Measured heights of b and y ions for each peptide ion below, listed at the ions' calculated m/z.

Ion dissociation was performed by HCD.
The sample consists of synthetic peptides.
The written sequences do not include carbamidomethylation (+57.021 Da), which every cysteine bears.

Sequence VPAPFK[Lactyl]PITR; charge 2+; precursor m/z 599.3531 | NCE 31
	mz 175.119 abund 8 y1
	mz 197.128 abund 30 b2
	mz 268.166 abund 12 b3
	mz 276.167 abund 1 y2
	mz 343.713 abund 1 y5 2+
	mz 365.218 abund 1 b4
	mz 389.251 abund 1 y3
	mz 417.248 abund 4 y6 2+
	mz 465.774 abund 100 y7 2+
	mz 486.303 abund 21 y4
	mz 501.293 abund 10 y8 2+
	mz 512.287 abund 1 b5
	mz 549.819 abund 14 y9 2+
	mz 686.420 abund 13 y5
	mz 712.403 abund 1 b6
	mz 833.488 abund 10 y6
	mz 930.541 abund 58 y7
	mz 1001.578 abund 27 y8
	mz 1098.631 abund 5 y9

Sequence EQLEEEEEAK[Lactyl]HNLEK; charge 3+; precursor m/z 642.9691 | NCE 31
	mz 147.113 abund 100 y1
	mz 252.145 abund 1 y4 2+
	mz 258.108 abund 35 b2
	mz 276.155 abund 24 y2
	mz 320.674 abund 8 y5 2+
	mz 371.193 abund 6 b3
	mz 389.239 abund 8 y3
	mz 420.732 abund 1 y6 2+
	mz 456.251 abund 6 y7 2+
	mz 503.282 abund 17 y4
	mz 585.293 abund 18 y9 2+
	mz 640.341 abund 31 y5
	mz 649.815 abund 27 y10 2+
	mz 714.336 abund 55 y11 2+
	mz 769.834 abund 33 b12 2+
	mz 778.857 abund 42 y12 2+
	mz 835.399 abund 38 y13 2+
	mz 840.457 abund 18 y6
	mz 890.897 abund 4 b14 2+
	mz 911.495 abund 20 y7
	mz 1016.405 abund 8 b8
	mz 1040.537 abund 16 y8
	mz 1169.580 abund 9 y9
	mz 1298.622 abund 8 y10

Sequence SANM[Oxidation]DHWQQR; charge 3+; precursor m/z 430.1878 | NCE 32
	mz 159.076 abund 75 b2
	mz 175.119 abund 24 y1
	mz 216.122 abund 3 y3 2+
	mz 273.119 abund 6 b3
	mz 303.178 abund 16 y2
	mz 309.161 abund 4 y4 2+
	mz 377.691 abund 23 y5 2+
	mz 420.155 abund 2 b4
	mz 431.236 abund 44 y3
	mz 435.204 abund 21 y6 2+
	mz 508.722 abund 28 y7 2+
	mz 535.182 abund 1 b5
	mz 557.722 abund 21 b9 2+
	mz 565.743 abund 100 y8 2+
	mz 601.262 abund 37 y9 2+
	mz 617.315 abund 42 y4
	mz 754.374 abund 27 y5
	mz 869.401 abund 14 y6
	mz 1016.437 abund 1 y7

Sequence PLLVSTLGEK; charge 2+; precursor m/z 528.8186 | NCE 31
	mz 147.113 abund 35 y1
	mz 211.144 abund 66 b2
	mz 276.155 abund 6 y2
	mz 324.228 abund 29 b3
	mz 333.177 abund 24 y3
	mz 423.297 abund 2 b4
	mz 446.261 abund 18 y4
	mz 547.309 abund 11 y5
	mz 634.341 abund 23 y6
	mz 733.409 abund 54 y7
	mz 846.493 abund 100 y8
	mz 959.577 abund 33 y9

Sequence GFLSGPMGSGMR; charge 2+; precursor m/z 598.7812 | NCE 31
	mz 175.119 abund 74 y1
	mz 205.097 abund 68 b2
	mz 306.159 abund 4 y2
	mz 318.181 abund 23 b3
	mz 363.181 abund 8 y3
	mz 368.167 abund 32 y7 2+
	mz 396.678 abund 21 y8 2+
	mz 405.213 abund 5 b4
	mz 450.213 abund 11 y4
	mz 496.736 abund 4 y10 2+
	mz 507.234 abund 22 y5
	mz 559.287 abund 2 b6
	mz 638.275 abund 9 y6
	mz 735.328 abund 54 y7
	mz 792.349 abund 65 y8
	mz 879.381 abund 100 y9
	mz 992.465 abund 18 y10

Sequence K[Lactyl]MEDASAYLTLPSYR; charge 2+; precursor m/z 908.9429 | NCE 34
	mz 175.119 abund 27 y1
	mz 332.164 abund 30 b2
	mz 338.182 abund 3 y2
	mz 425.214 abund 5 y3
	mz 461.206 abund 23 b3
	mz 522.267 abund 100 y4
	mz 576.233 abund 18 b4
	mz 635.351 abund 29 y5
	mz 647.271 abund 3 b5
	mz 736.399 abund 44 y6
	mz 805.340 abund 4 b7
	mz 849.483 abund 38 y7
	mz 1012.546 abund 55 y8
	mz 1083.583 abund 40 y9
	mz 1170.615 abund 75 y10
	mz 1241.652 abund 47 y11
	mz 1295.619 abund 11 b11
	mz 1356.679 abund 43 y12
	mz 1485.722 abund 65 y13
	mz 1616.762 abund 14 y14

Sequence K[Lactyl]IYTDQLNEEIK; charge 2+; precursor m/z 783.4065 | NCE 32
	mz 147.113 abund 15 y1
	mz 260.197 abund 16 y2
	mz 314.207 abund 72 b2
	mz 389.239 abund 6 y3
	mz 467.748 abund 1 b7 2+
	mz 477.271 abund 20 b3
	mz 494.751 abund 1 y8 2+
	mz 518.282 abund 10 y4
	mz 545.275 abund 1 y9 2+
	mz 578.318 abund 3 b4
	mz 626.806 abund 2 y10 2+
	mz 632.325 abund 23 y5
	mz 693.345 abund 2 b5
	mz 745.409 abund 16 y6
	mz 821.404 abund 3 b6
	mz 873.468 abund 18 y7
	mz 934.488 abund 2 b7
	mz 988.495 abund 21 y8
	mz 1048.531 abund 1 b8
	mz 1089.542 abund 34 y9
	mz 1177.573 abund 1 b9
	mz 1252.606 abund 100 y10
	mz 1306.616 abund 1 b10
	mz 1365.690 abund 8 y11

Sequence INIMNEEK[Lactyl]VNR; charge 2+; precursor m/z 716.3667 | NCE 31
	mz 175.119 abund 35 y1
	mz 228.134 abund 36 b2
	mz 289.162 abund 5 y2
	mz 341.218 abund 7 b3
	mz 388.230 abund 4 y3
	mz 546.261 abund 4 y8 2+
	mz 572.289 abund 3 b9 2+
	mz 588.346 abund 5 y4
	mz 629.311 abund 1 b10 2+
	mz 715.344 abund 2 b6
	mz 717.389 abund 100 y5
	mz 846.432 abund 4 y6
	mz 960.474 abund 14 y7
	mz 1091.515 abund 15 y8
	mz 1204.599 abund 5 y9
	mz 1318.642 abund 1 y10

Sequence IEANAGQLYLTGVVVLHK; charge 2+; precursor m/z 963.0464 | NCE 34
	mz 147.113 abund 37 y1
	mz 243.134 abund 100 b2
	mz 284.172 abund 76 y2
	mz 314.171 abund 33 b3
	mz 397.256 abund 66 y3
	mz 428.214 abund 20 b4
	mz 496.324 abund 34 y4
	mz 499.251 abund 35 b5
	mz 595.393 abund 29 y5
	mz 751.482 abund 48 y7
	mz 852.530 abund 69 y8
	mz 965.614 abund 58 y9
	mz 1128.678 abund 92 y10
	mz 1241.762 abund 68 y11
	mz 1369.820 abund 17 y12
	mz 1426.842 abund 70 y13
	mz 1497.879 abund 18 y14

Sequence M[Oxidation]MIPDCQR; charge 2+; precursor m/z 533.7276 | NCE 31
	mz 175.119 abund 19 y1
	mz 279.083 abund 76 b2
	mz 303.178 abund 2 y2
	mz 392.167 abund 100 b3
	mz 394.690 abund 1 y6 2+
	mz 604.247 abund 1 b5

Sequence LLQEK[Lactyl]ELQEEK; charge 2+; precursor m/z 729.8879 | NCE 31
	mz 147.113 abund 81 y1
	mz 227.175 abund 91 b2
	mz 276.155 abund 46 y2
	mz 355.234 abund 22 b3
	mz 405.198 abund 72 y3
	mz 488.253 abund 10 y7 2+
	mz 533.257 abund 37 y4
	mz 552.775 abund 8 y8 2+
	mz 616.804 abund 21 y9 2+
	mz 646.341 abund 65 y5
	mz 656.835 abund 40 b10 2+
	mz 775.383 abund 100 y6
	mz 813.435 abund 4 b6
	mz 926.519 abund 2 b7
	mz 975.499 abund 92 y7
	mz 1054.578 abund 5 b8
	mz 1104.542 abund 86 y8
	mz 1232.600 abund 71 y9
	mz 1312.663 abund 1 b10